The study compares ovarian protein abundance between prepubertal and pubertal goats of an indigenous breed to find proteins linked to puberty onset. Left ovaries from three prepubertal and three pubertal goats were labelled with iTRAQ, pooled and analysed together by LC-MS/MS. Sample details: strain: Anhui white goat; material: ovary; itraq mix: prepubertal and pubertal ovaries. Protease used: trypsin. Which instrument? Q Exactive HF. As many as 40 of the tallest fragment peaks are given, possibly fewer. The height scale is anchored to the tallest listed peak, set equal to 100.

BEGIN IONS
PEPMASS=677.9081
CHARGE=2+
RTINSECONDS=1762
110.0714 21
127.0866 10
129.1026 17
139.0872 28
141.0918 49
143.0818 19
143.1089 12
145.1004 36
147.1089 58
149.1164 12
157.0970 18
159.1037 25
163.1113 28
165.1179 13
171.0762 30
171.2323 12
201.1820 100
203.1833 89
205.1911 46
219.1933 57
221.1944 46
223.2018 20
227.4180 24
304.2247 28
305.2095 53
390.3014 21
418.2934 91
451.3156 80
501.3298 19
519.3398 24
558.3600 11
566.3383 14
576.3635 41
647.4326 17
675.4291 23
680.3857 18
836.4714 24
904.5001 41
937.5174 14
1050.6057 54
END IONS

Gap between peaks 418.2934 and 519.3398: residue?
The gap equals 101.0464 and corresponds to threonine (T), which has a residue mass of 101.0477.

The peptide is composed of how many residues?
7 residues.

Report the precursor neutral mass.
Taking the proton mass 1.00728 off the m/z and then multiplying by 2 gives 1353.802 Da.

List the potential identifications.
[iTRAQ8plex]-LTGVNDK[iTRAQ8plex]
Confidence in the match: secure
Not ruled out: none close

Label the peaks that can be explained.
305.2095 (whole tag) | 390.3014 (a1) | 418.2934 (b1) | 451.3156 (y1) | 501.3298 (b2-18) | 519.3398 (b2) | 566.3383 (y2) | 576.3635 (b3) | 647.4326 (a4) | 675.4291 (b4) | 680.3857 (y3) | 836.4714 (y5) | 904.5001 (b6) | 937.5174 (y6)

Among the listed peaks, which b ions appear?
b1, b2, b3, b4 and b6.